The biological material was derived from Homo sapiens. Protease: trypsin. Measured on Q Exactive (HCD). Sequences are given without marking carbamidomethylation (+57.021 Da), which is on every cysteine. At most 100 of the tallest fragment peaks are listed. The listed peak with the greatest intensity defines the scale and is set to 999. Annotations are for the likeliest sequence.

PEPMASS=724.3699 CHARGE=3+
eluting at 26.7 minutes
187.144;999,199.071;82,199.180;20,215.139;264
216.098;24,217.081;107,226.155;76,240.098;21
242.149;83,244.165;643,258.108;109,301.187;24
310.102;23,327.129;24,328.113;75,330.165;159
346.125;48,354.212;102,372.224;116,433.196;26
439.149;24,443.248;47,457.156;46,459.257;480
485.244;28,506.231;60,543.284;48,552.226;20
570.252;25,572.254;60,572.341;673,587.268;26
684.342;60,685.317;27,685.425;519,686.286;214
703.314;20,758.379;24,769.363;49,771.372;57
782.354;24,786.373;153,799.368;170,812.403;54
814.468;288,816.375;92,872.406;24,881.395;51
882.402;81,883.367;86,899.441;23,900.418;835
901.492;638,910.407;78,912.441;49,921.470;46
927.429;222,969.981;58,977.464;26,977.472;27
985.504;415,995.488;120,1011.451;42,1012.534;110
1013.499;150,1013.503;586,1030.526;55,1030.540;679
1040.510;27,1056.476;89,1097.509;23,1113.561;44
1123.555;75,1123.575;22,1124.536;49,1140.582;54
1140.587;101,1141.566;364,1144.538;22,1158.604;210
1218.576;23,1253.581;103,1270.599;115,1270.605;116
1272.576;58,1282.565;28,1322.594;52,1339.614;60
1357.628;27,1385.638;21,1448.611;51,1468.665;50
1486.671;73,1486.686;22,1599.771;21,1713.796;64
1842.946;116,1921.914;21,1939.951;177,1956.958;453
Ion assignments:
* 244.165 = y2+ +PK
* 372.224 = y3+ +Q
* 459.257 = y4+ +S
* 572.341 = y5+ +L
* 685.425 = y6+ +I
* 814.468 = y7+ +E
* 901.492 = y8+ +S
* 1030.540 = y9+ +E
* 1158.604 = y10+ +Q
* 921.470 = y16++
* 1956.958 = y17+ +D
* 215.139 = b2+ +TL
* 330.165 = b3+ +D
* 543.284 = b5+ +GR
* 786.373 = b7+ +NE
* 900.418 = b8+ +N
* 1013.503 = b9+ +L
* 1141.566 = b10+ +Q
* 1270.605 = b11+ +E
* 1357.628 = b12+ +S
* 1486.671 = b13+ +E
* 1599.771 = b14+ +I
* 226.155 = y2-H2O+
* 354.212 = y3-H2O+
* 1012.534 = y9-H2O+
* 1140.587 = y10-H2O+
* 1939.951 = y17-NH3+
* 969.981 = y17-H2O++
* 882.402 = b8-H2O+
* 995.488 = b9-H2O+
* 1123.555 = b10-H2O+
* 1124.536 = b10-NH3+
* 1253.581 = b11-NH3+
* 1339.614 = b12-H2O+
* 1468.665 = b13-H2O+
* 187.144 = a2+
* 758.379 = a7+
* 985.504 = a9+
* 1113.561 = a10+
* 199.071 = internal ES-H2O
* 216.098 = internal SQ
* 217.081 = internal ES
* 240.098 = internal QE-H2O
* 242.149 = internal LQ
* 258.108 = internal QE
* 328.113 = internal ESE-H2O
* 346.125 = internal ESE
* 443.248 = internal SEIL
Ranked matches:
#1 TLDGRNENLQESEILSQPK (0.99)
Molecular formula: C90H151N27O35
Calculated monoisotopic mass: 2170.0866 Da
Precursor error: +0.6 ppm
Matched intensity: 79%
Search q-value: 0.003
Protein match: Partner and localizer of BRCA2 (PALB2, Q86YC2)
Organism: Homo sapiens
Precursor neutral mass: 2170.088 Da
Order taken from the database: T1-L2, G4-R5, N6-E7, P18-K19